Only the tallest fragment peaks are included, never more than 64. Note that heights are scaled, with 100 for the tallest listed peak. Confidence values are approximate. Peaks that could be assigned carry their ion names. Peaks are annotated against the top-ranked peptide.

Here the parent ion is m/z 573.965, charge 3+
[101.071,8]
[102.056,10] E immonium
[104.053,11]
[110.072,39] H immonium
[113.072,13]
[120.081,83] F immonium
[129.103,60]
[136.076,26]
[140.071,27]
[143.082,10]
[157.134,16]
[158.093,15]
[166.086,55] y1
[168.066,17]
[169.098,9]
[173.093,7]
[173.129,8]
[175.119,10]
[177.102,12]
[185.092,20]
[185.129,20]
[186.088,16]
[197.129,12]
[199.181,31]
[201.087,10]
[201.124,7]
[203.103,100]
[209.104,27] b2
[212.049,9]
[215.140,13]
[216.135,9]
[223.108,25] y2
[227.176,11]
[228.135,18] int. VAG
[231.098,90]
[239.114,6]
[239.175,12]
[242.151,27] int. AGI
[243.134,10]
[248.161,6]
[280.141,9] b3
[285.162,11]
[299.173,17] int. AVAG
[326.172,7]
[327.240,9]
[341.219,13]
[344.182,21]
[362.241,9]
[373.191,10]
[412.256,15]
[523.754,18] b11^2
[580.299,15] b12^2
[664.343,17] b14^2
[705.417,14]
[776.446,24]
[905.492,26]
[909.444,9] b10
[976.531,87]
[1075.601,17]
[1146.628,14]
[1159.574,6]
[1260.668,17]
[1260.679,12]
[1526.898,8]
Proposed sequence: AHASTAGIAEHLPAVAGF
Conf.: 0.90
Elemental formula: C77H118N22O23; Backbone bonds with an ion: 8 of 17; Protein: Phosphoglycerate kinase (pgk, P40924); Organism: Bacillus subtilis; Precursor neutral mass: 1718.873 Da; Termini: one end was not made by the enzyme; Residues the ladder does not order: A1-H2, S4-E10, P13-A14, V15-A16

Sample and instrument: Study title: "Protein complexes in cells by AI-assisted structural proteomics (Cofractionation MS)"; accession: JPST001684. The sample originates from Bacillus subtilis subsp. subtilis str. 168. Experimental condition: strain: 168. The protease used was trypsin. Analysis was carried out on Q Exactive.